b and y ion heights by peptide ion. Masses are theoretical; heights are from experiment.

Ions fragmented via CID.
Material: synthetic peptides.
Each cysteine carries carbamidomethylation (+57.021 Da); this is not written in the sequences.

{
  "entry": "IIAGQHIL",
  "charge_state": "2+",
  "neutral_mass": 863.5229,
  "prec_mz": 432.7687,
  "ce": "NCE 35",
  "ions": [[227.175,36,"b2"],[298.213,5,"b3"],[319.685,2,"y6(2+)"],[367.221,5,"b7(2+)"],[376.227,2,"y7(2+)"],[382.245,1,"y3"],[510.303,1,"y4"],[567.325,10,"y5"],[620.352,2,"b6"],[638.362,100,"y6"],[733.436,2,"b7"],[751.446,3,"y7"]]
}

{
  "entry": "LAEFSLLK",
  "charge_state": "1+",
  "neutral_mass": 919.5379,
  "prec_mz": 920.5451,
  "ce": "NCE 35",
  "ions": [[260.197,2,"y2"],[314.171,20,"b3"],[373.281,24,"y3"],[460.313,39,"y4"],[461.239,32,"b4"],[548.271,38,"b5"],[607.381,90,"y5"],[661.356,100,"b6"],[736.424,42,"y6"],[774.440,47,"b7"],[807.461,12,"y7"]]
}

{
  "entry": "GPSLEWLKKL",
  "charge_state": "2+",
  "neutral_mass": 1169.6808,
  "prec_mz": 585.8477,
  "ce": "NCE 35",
  "ions": [[242.114,7,"b3"],[260.197,22,"y2"],[355.198,5,"b4"],[388.292,15,"y3"],[456.253,6,"b8(2+)"],[465.295,8,"y7(2+)"],[484.240,13,"b5"],[501.376,45,"y4"],[508.811,14,"y8(2+)"],[520.300,100,"b9(2+)"],[557.337,30,"y9(2+)"],[670.320,12,"b6"],[687.455,26,"y5"],[783.404,29,"b7"],[816.498,19,"y6"],[911.499,32,"b8"],[929.582,10,"y7"],[1016.614,9,"y8"],[1039.594,5,"b9"]]
}

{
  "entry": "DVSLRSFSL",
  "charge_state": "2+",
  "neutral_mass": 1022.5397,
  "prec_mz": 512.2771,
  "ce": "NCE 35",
  "ions": [[215.103,27,"b2"],[219.134,23,"y2"],[302.135,6,"b3"],[366.202,3,"y3"],[403.214,1,"b7(2+)"],[405.229,28,"y7(2+)"],[415.219,2,"b4"],[446.730,25,"b8(2+)"],[453.234,9,"y4"],[454.764,2,"y8(2+)"],[571.320,17,"b5"],[609.336,18,"y5"],[658.352,6,"b6"],[722.420,10,"y6"],[805.420,41,"b7"],[809.452,100,"y7"],[892.452,25,"b8"]]
}

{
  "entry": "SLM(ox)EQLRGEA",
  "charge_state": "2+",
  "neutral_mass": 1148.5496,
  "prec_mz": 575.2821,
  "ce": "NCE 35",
  "ions": [[201.123,4,"b2"],[276.119,4,"y3"],[348.159,4,"b3"],[432.220,28,"y4"],[437.726,6,"b7(2+)"],[466.237,9,"b8(2+)"],[475.224,38,"y8(2+)"],[477.201,8,"b4"],[530.758,100,"b9(2+)"],[531.766,4,"y9(2+)"],[545.304,14,"y5"],[605.260,6,"b5"],[673.363,9,"y6"],[718.344,13,"b6"],[802.405,18,"y7"],[874.445,19,"b7"],[931.467,3,"b8"],[949.441,11,"y8"]]
}

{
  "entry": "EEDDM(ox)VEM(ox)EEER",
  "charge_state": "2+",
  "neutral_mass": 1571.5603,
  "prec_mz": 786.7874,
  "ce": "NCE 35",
  "ions": [[259.092,3,"b2"],[304.162,16,"y2"],[433.204,18,"y3"],[469.200,3,"y7(2+)"],[489.146,2,"b4"],[542.718,13,"y8(2+)"],[562.247,27,"y4"],[600.231,14,"y9(2+)"],[636.182,5,"b5"],[657.745,12,"y10(2+)"],[709.282,53,"y5"],[722.266,5,"y11(2+)"],[735.250,12,"b6"],[838.325,100,"y6"],[864.293,4,"b7"],[937.393,39,"y7"],[1011.328,3,"b8"],[1084.429,15,"y8"],[1140.371,2,"b9"],[1199.455,7,"y9"],[1269.413,4,"b10"],[1314.482,6,"y10"],[1398.456,3,"b11"]]
}

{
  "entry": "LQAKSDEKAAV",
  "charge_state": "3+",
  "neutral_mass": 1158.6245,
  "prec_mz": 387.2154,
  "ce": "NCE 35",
  "ions": [[242.150,10,"b2"],[313.187,2,"b3"],[322.174,2,"b6(2+)"],[424.230,4,"y8(2+)"],[450.743,6,"b8(2+)"],[459.748,100,"y9(2+)"],[517.298,3,"y5"],[521.780,4,"b10(2+)"],[523.777,21,"y10(2+)"],[719.357,4,"y7"]]
}